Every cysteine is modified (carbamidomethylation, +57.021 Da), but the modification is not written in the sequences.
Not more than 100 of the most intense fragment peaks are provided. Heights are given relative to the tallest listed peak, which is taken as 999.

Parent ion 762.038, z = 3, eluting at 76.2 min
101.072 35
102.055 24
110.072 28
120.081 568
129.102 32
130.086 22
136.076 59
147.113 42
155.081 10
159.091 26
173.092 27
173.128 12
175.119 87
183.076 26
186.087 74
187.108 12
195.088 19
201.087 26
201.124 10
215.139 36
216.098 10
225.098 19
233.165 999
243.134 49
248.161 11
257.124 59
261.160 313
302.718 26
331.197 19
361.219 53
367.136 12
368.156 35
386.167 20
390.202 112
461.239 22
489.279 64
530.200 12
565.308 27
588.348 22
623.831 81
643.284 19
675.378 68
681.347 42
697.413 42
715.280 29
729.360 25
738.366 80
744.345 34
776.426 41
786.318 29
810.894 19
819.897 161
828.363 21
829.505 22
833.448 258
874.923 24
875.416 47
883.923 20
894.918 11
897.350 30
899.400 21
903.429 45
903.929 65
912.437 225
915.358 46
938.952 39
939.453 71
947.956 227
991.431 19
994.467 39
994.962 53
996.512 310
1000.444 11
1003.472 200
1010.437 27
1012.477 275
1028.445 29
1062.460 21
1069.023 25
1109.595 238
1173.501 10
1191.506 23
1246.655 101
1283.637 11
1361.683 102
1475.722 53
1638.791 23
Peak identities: 175.12 -> y1 +R, 361.22 -> y3 +SV, 489.28 -> y4 +Q, 588.35 -> y5 +V, 675.38 -> y6 +S, 776.43 -> y7 +T, 833.45 -> y8 +G, 996.51 -> y9 +Y, 1109.60 -> y10 +L, 1246.66 -> y11 +H, 623.83 -> y11++, 1361.68 -> y12 +N(+0.98), 681.35 -> y12++, 1475.72 -> y13 +N, 738.37 -> y13++, 1638.79 -> y14 +Y, 819.90 -> y14++, 883.92 -> y15++ +Q, 912.44 -> y16++ +G, 947.96 -> y17++ +A, 1012.48 -> y18++ +E, 1069.02 -> y19++ +I, 261.16 -> b2 +FI, 390.20 -> b3 +E, 461.24 -> b4 +A, 729.36 -> y13-H2O++, 810.89 -> y14-H2O++, 874.92 -> y15-H2O++, 875.42 -> y15-NH3++, 903.43 -> y16-H2O++, 903.93 -> y16-NH3++, 938.95 -> y17-H2O++, 1003.47 -> y18-H2O++, 233.17 -> a2, 173.09 -> EA-CO internal, 183.08 -> EA-H2O internal, 186.09 -> GQ internal, 187.11 -> SV internal, 201.09 -> EA internal, 215.14 -> IE-CO internal, 216.10 -> QS internal, 243.13 -> IE internal, 257.12 -> AGQ internal, 367.14 -> NN(+0.98)H internal, 386.17 -> EAGQ internal, 530.20 -> YNN(+0.98)H internal, 101.07 -> immonium Q, 102.06 -> immonium E, 110.07 -> immonium H, 120.08 -> immonium F, 136.08 -> immonium Y, 939.45 -> y17-H2O++ iso1
Likeliest peptide: FIEAGQYNN(+0.98)HLYGTSVQSVR
Confidence: near certain, 98%
Explained intensity: 87%; Backbone bonds with an ion: 18 of 19; Taxon: Homo sapiens; Precursor neutral mass: 2283.092 Da

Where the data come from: The biological material was derived from Homo sapiens. Conditions of this sample: material: saliva; clinical group: healthy; fraction: 5. Proteins were digested with trypsin. Dissociation method: HCD.